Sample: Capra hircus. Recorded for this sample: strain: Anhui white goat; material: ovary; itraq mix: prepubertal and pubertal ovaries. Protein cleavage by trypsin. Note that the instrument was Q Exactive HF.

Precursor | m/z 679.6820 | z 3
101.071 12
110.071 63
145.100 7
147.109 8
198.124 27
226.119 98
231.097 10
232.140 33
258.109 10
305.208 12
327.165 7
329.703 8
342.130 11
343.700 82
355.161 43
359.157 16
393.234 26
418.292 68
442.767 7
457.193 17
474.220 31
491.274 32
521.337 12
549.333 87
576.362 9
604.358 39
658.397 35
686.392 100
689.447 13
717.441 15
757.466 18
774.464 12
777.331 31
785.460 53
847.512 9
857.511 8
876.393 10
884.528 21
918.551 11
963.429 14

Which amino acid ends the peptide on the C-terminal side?
Arginine, i.e. R.

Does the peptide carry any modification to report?
Yes, modified as follows: an iTRAQ 8-plex tag on the N-terminus, carbamidomethylation on E1 and carbamidomethylation on C11.

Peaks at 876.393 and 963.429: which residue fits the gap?
Gap: 87.036 | Match: serine (S) | Residue mass: 87.032

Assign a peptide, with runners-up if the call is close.
(+304.21)-E(+57.02)ILGTAQSVGC(+57.02)NVDGR (high, 90%)

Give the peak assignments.
101.071 (Imm-Q) | 232.140 (y2) | 491.274 (b1) | 576.362 (a2) | 604.358 (b2) | 689.447 (a3) | 717.441 (b3) | 774.464 (b4) | 777.331 (y7) | 876.393 (y8) | 963.429 (y9)

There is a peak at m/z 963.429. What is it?
The identity of the m/z 963.429 peak is y9: the last 9 residues (SVGCNVDGR), charge 1+.

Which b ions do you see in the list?
b1, b2, b3 and b4.

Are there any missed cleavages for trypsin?
Count: 0.